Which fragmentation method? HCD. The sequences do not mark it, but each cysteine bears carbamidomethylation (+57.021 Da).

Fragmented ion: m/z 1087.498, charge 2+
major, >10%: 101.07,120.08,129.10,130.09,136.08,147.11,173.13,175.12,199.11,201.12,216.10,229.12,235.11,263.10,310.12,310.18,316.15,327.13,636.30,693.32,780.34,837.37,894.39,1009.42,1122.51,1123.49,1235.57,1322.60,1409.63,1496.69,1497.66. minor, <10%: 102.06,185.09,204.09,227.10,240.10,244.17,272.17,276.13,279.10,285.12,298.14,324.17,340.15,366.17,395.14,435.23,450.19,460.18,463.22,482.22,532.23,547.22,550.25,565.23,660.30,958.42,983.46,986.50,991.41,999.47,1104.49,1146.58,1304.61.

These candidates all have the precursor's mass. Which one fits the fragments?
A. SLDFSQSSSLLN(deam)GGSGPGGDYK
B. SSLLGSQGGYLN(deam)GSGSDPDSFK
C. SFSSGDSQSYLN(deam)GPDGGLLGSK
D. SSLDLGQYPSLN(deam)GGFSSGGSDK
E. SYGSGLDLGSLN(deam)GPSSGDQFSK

Select A (SLDFSQSSSLLN(deam)GGSGPGGDYK). Ion matches (b and y): 18 for A, 3 for B, 2 for C, 3 for D and 1 for E.

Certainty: 0.99
Labelled peaks:
Imm-Q: 101.07
Imm-F: 120.08
y1-H2O: 129.10
y1-NH3: 130.09
Imm-Y: 136.08
y1: 147.11
a2: 173.13
b2: 201.12
SQ internal: 216.10
LD internal: 229.12
FS internal: 235.11
DF internal: 263.10
DY internal: 279.10
b3-H2O: 298.14
y2: 310.18
b3: 316.15
PGGD internal: 327.13
a4: 435.23
FSQS internal: 450.19
b4: 463.22
y4: 482.22
b5-H2O: 532.23
b5: 550.25
y6: 636.30
b6-H2O: 660.30
y7: 693.32
y8: 780.34
y9: 837.37
y10: 894.39
y11-H2O: 991.41
y11: 1009.42
y12-H2O: 1104.49
y12: 1122.51
y13: 1235.57
y14-H2O: 1304.61
y14: 1322.60
y15: 1409.63
y16: 1496.69